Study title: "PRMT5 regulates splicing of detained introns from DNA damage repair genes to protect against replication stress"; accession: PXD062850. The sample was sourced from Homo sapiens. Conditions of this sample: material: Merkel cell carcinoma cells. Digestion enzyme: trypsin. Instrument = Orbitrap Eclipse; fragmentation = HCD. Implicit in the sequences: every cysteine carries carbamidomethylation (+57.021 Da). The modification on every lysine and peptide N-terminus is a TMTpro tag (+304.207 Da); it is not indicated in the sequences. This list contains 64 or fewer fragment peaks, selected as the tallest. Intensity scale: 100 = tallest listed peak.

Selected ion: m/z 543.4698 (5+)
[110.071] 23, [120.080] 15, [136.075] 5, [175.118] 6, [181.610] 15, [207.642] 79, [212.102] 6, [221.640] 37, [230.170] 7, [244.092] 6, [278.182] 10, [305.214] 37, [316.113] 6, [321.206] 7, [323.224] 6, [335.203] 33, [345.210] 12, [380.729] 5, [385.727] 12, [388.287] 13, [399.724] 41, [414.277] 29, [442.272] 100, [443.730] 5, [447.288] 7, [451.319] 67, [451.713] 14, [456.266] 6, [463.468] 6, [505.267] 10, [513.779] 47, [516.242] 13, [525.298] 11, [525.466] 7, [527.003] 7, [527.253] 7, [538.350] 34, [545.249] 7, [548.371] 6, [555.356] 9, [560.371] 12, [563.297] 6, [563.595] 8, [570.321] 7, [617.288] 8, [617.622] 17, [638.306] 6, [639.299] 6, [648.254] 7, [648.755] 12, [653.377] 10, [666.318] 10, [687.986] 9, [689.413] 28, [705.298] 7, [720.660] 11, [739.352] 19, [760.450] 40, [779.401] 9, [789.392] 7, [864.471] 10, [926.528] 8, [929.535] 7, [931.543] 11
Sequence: HLNEIDLFHCIDPNDSK, carrying a potassium ion in place of a proton (+37.956 Da) at an undetermined site
Confidence in the match: 90%
Measured neutral mass: 2712.313 Da
Ion assignments:
[110.071] 23 H immonium, [120.080] 15 F immonium, [136.075] 5 n/a, [175.118] 6 n/a, [181.610] 15 n/a, [207.642] 79 n/a, [212.102] 6 int(PN), [221.640] 37 b1²⁺, [230.170] 7 n/a, [244.092] 6 int(NE), [278.182] 10 b2²⁺, [305.214] 37 cleaved tag, [316.113] 6 n/a, [321.206] 7 n/a, [323.224] 6 n/a, [335.203] 33 b3²⁺, [345.210] 12 n/a, [380.729] 5 n/a, [385.727] 12 n/a, [388.287] 13 n/a, [399.724] 41 b4²⁺, [414.277] 29 a1, [442.272] 100 b1, [443.730] 5 n/a, [447.288] 7 n/a, [451.319] 67 y1, [451.713] 14 n/a, [456.266] 6 b5²⁺, [463.468] 6 n/a, [505.267] 10 b6-NH3²⁺, [513.779] 47 b6²⁺, [516.242] 13 n/a, [525.298] 11 n/a, [525.466] 7 n/a, [527.003] 7 n/a, [527.253] 7 n/a, [538.350] 34 y2, [545.249] 7 n/a, [548.371] 6 n/a, [555.356] 9 b2, [560.371] 12 n/a, [563.297] 6 n/a, [563.595] 8 n/a, [570.321] 7 b7²⁺, [617.288] 8 b12³⁺, [617.622] 17 b12³⁺ 13C, [638.306] 6 n/a, [639.299] 6 y13³⁺, [648.254] 7 n/a, [648.755] 12 n/a, [653.377] 10 y3, [666.318] 10 n/a, [687.986] 9 n/a, [689.413] 28 n/a, [705.298] 7 n/a, [720.660] 11 n/a, [739.352] 19 n/a, [760.450] 40 n/a, [779.401] 9 n/a, [789.392] 7 n/a, [864.471] 10 y5, [926.528] 8 n/a, [929.535] 7 n/a, [931.543] 11 n/a